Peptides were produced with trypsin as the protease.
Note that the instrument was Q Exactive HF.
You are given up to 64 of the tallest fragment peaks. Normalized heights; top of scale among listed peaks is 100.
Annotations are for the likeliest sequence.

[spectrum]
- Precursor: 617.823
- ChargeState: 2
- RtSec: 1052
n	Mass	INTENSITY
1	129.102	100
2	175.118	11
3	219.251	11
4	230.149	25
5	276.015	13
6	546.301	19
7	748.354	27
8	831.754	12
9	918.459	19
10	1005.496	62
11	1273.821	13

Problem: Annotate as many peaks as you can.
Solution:
175.118: y1
230.149: b2
546.301: y4
748.354: y6
918.459: y8
1005.496: y9

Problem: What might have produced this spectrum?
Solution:
#1 TKSAVSDKQDR | 99%

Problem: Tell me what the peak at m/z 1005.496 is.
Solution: That's y9 at m/z 1005.496, in other words the last 9 residues (SAVSDKQDR), charge 1+.